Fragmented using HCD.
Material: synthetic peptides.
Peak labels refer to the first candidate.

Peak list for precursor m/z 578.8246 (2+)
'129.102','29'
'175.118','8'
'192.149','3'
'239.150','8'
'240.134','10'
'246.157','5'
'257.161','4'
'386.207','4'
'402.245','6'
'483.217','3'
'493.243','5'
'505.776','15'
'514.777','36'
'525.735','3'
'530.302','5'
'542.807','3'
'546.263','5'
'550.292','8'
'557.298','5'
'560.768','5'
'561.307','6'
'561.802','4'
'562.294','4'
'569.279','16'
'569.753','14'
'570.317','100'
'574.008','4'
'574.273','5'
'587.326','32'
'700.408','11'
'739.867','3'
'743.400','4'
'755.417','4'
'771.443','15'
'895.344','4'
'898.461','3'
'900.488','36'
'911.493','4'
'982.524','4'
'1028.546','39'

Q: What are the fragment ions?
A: 175.118 (y1+) | 246.157 (y2+) | 402.245 (y4+) | 530.302 (y5+) | 587.326 (y6+) | 700.408 (y7+) | 771.443 (y8+) | 900.488 (y9+) | 1028.546 (y10+) | 514.777 (y10++) | 257.161 (b2+) | 386.207 (b3+) | 570.317 (b5+) | 911.493 (b9+) | 982.524 (b10+) | 505.776 (y10-H2O++) | 239.150 (b2-H2O+) | 240.134 (b2-NH3+)

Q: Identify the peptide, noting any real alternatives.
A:
1) KQEALGQGVAR (very high)

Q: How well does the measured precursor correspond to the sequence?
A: Theory gives m/z 578.8253; the error is then -1.2 ppm.